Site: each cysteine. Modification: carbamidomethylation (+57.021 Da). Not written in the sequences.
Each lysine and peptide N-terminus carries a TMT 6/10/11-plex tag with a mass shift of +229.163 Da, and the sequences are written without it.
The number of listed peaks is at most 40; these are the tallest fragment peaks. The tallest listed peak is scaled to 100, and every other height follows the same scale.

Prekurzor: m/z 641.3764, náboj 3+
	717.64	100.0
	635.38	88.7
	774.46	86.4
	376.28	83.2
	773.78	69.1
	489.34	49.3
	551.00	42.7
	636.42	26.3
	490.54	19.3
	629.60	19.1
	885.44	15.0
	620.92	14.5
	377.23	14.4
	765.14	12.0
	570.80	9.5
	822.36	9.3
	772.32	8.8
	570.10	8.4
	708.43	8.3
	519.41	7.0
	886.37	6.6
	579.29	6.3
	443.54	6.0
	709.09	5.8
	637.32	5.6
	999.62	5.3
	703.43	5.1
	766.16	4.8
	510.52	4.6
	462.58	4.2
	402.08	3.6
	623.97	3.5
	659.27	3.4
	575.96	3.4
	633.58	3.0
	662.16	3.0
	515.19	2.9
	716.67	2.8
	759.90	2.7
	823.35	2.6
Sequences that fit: {"NFPALLNTGEFLK": 0.99}
Calculated monoisotopic mass: 1921.1079 Da
Error: -0.3 ppm
Bond coverage: 8 of 12
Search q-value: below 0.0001
Organism: Mus musculus
Precursor neutral mass: 1921.107 Da
Order not shown by the fragments: N1-A4, E10-F11
What each peak is: 376.28 [y1] | 489.34 [y2] | 822.36 [y5] | 519.41 [y7(2+)] | 575.96 [y8(2+)] | 659.27 [b4] | 772.32 [b5] | 885.44 [b6] | 999.62 [b7] | 551.00 [b8(2+)] | 579.29 [b9(2+)] | 717.64 [b11(2+)] | 773.78 [b12(2+)] | 708.43 [b11-H2O(2+)] | 570.10 [b3-H2O or b9-H2O(2+)] | 765.14 [y4 or b12-H2O(2+)] | 635.38 [prec-H2O(3+)] | 377.23 [y1 13C] | 823.35 [y5 13C] | 886.37 [b6 13C]

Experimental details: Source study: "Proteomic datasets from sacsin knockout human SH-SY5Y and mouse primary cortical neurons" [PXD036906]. Organism(s): Mus musculus. Protease: trypsin. Which fragmentation method? CID. Fragment tolerance: 0.5 m/z.